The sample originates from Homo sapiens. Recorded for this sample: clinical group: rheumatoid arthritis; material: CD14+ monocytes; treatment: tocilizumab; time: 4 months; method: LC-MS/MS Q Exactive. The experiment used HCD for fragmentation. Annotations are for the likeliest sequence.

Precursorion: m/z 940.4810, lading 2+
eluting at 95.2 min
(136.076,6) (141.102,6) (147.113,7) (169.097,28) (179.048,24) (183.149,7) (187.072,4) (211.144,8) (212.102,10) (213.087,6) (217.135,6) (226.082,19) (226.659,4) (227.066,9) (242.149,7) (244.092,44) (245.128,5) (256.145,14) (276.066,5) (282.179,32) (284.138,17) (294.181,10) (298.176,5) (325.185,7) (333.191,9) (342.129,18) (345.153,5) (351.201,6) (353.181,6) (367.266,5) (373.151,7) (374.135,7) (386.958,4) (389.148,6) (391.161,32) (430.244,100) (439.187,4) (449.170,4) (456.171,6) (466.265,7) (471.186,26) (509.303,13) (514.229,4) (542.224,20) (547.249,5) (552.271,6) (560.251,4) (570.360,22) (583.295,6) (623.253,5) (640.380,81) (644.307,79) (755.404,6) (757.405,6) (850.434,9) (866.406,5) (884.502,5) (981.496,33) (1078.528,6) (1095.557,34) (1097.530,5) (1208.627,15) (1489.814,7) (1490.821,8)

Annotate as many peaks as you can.
y_1 +K 147.113
y_2 +W 333.191
y_3 +P 430.244
y_5 +PL 640.380
y_6 +D 755.404
y_8 +PE 981.496
y_10 +LN 1208.627
y_13 +PAL 1489.814
b_2 +QD 244.092
b_3 +F 391.161
y_9-NH3 1078.528
b_2-H2O 226.082
b_2-NH3 227.066
b_3-H2O 373.151
b_3-NH3 374.135
b_4-NH3 471.186
b_5-NH3 542.224
PA-CO internal 141.102
PA internal 169.097
PL-CO internal 183.149
PL internal 211.144
NP internal 212.102
DP internal 213.087
FP-CO internal 217.135
FP internal 245.128
PW-CO internal 256.145
PAL internal 282.179
PW internal 284.138
LNP internal 325.185
PED internal 342.129
NPED internal 456.171
y_13 M+1 1490.821

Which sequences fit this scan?
QDFPALLNPEDPLPWK (very strong, 99%)

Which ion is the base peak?
The peak at m/z 430.244 is y_3: the last 3 residues (PWK), charge 1+.

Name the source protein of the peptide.
Protein phosphatase 1F (PPM1F, P49593), residues 28 to 43.

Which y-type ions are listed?
y1, y2, y3, y5, y6, y8, y10 and y13.